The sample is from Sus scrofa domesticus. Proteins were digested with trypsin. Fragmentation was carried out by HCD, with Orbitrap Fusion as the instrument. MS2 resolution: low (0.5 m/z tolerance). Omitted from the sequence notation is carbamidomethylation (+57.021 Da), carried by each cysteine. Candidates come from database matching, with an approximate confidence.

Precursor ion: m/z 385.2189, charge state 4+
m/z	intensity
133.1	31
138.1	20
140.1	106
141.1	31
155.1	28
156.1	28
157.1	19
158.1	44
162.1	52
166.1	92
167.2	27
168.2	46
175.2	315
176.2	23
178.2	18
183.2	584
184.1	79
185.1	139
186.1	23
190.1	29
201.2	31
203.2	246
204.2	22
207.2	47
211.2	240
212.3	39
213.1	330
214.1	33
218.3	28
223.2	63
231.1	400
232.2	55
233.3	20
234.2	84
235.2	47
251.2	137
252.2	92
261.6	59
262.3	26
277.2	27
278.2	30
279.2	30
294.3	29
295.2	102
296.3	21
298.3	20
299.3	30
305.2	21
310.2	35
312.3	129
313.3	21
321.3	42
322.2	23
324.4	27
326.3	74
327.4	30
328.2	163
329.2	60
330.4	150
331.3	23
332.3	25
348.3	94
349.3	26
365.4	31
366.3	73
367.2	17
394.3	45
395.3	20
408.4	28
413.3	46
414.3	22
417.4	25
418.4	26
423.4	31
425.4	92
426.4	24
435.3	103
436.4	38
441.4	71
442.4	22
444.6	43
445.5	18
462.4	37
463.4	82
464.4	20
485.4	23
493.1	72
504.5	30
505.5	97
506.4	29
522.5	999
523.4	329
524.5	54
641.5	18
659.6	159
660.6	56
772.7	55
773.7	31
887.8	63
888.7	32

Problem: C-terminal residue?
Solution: R, arginine.

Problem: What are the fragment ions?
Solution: 175.2 y1 | 203.2 a2 | 213.1 b2-H2O or y3^2 | 231.1 b2 | 295.2 y2-NH3 | 310.2 b3-H2O | 312.3 y2 | 328.2 b3 | 330.4 y5^2 | 425.4 y3 | 426.4 y3 M+1 | 435.3 y7-H2O^2 | 441.4 b4 | 442.4 b4 M+1 | 505.5 y4-NH3 | 506.4 y4-NH3 M+1 | 522.5 y4 | 523.4 y4 M+1 | 659.6 y5 | 660.6 y5 M+1

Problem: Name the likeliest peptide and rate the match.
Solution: TEPILPDIHPLHR
P(correct): 0.99
Next best: none close

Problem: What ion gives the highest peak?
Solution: m/z 522.5 represents y4, namely the last 4 residues (PLHR), charge 1+.

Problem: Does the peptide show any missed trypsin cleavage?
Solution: No site was missed.

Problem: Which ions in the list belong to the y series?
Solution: y1, y2, y3, y4 and y5.